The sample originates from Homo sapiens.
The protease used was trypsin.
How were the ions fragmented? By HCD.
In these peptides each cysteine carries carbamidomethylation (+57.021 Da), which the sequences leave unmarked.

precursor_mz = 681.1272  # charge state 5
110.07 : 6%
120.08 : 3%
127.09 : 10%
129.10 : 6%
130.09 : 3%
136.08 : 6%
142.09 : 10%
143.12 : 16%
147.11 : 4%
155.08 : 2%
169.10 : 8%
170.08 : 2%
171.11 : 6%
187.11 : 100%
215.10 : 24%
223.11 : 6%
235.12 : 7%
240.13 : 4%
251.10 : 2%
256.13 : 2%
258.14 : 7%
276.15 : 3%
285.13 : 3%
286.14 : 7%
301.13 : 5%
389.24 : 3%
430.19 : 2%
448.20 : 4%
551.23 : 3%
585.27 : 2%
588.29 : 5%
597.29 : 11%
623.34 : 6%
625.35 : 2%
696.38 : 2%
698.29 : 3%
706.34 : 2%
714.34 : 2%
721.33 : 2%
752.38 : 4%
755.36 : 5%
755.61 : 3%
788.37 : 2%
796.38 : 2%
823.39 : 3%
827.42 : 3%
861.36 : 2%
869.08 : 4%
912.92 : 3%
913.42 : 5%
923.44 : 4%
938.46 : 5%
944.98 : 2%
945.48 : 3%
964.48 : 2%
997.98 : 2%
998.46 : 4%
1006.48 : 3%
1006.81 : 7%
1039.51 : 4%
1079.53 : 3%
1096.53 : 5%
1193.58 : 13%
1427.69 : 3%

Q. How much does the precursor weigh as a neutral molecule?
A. 3400.600 Da = 5 × (m/z − 1.00728).

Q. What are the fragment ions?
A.
147.11  y1
276.15  y2
389.24  y3
623.34  y5
752.38  y6
938.46  y7
1039.51  y8
1096.53  y9
1193.58  y10
597.29  y10^2+
1427.69  y12
714.34  y12^2+
944.98  y16^2+
1006.48  y24^3+
215.10  b2
286.14  b3
788.37  b20^3+
129.10  y1-H2O
130.09  y1-NH3
588.29  y10-H2O^2+
187.11  a2
258.14  a3
127.09  internal PG-CO
143.12  internal VA-CO
155.08  internal PG
171.11  internal VA
223.11  internal SY-CO
235.12  internal PH
251.10  internal SY
256.13  internal PGT
285.13  internal HF
301.13  internal YH
448.20  internal YHF
551.23  internal SYYH
110.07  H immonium
120.08  F immonium
136.08  Y immonium
945.48  y16^2+ iso1
1006.81  y24^3+ iso1

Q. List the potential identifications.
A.
#1 DVAVSYYHFYHMAKVYPHPGTWESFLEK (prob. 99%)

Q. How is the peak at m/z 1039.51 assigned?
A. The peak at m/z 1039.51 comes from y8, that is, the last 8 residues (TWESFLEK), charge 1+.

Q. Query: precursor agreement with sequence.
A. Taking 681.1276 as the calculated m/z, the error equals -0.6 ppm.